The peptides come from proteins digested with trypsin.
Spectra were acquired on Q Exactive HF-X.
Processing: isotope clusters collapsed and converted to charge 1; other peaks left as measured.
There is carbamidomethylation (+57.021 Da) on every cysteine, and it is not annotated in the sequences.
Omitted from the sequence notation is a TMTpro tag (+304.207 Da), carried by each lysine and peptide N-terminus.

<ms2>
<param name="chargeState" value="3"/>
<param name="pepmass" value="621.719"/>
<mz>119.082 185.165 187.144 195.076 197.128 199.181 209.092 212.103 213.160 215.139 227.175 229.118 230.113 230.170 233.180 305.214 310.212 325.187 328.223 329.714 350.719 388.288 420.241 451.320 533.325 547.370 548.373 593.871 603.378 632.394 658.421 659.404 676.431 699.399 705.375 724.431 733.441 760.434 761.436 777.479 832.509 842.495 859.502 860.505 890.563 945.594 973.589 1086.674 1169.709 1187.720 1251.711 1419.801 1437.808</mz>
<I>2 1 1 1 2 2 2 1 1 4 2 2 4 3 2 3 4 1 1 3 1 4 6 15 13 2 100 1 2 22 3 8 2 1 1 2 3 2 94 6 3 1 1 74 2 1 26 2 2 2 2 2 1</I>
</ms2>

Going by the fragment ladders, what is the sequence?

At charge 3+, a precursor m/z of 621.719 gives a neutral mass of 1862.135 Da.

y series read C-terminus first; origin at water plus a proton (19.018):
y1 451.320: +432.302 = K(+304.21)
y2 548.373: +97.053 = P
y3 676.431: +128.058 = Q
y4 777.479: +101.048 = T
y5 890.563: +113.084 = L/I
Last y -> MH+ (whole peptide): 972.58 = a gap that this step does not resolve

The b-ion series, read from the N-terminus, with a start of 1.007 (one proton):
b1 420.241: +419.234 = D with the terminal +304.21
b2 533.325: +113.084 = L/I
b3 632.394: +99.069 = V
b4 761.436: +129.042 = E
b5 860.505: +99.069 = V
b6 973.589: +113.084 = L/I
b7 1086.674: +113.085 = L/I
b8 1187.720: +101.046 = T
Taking water and the last b ion from MH+ leaves 657.41 = a gap that this step does not resolve

Calculated mass 1862.137 Da; matched peptide DIVEVLLTQPK. Telling L from I takes more than these masses.

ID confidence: very strong, 99%
Peaks accounted for: 451.320 [y1], 548.373 [y2], 676.431 [y3], 777.479 [y4], 890.563 [y5], 420.241 [b1], 533.325 [b2], 632.394 [b3], 761.436 [b4], 860.505 [b5], 973.589 [b6], 1086.674 [b7], 1187.720 [b8], 658.421 [y3-H2O], 659.404 [y3-NH3], 842.495 [b5-H2O], 1169.709 [b8-H2O], 733.441 [a4], 832.509 [a5], 945.594 [a6], 185.165 [int IV-CO], 187.144 [int LT-CO], 197.128 [int LT-H2O], 199.181 [int LL-CO], 212.103 [int TQ-H2O], 213.160 [int IV], 215.139 [int LT], 227.175 [int LL], 229.118 [int VE], 230.113 [int TQ], 310.212 [int LLT-H2O], 328.223 [int LLT], 305.214 [intact tag]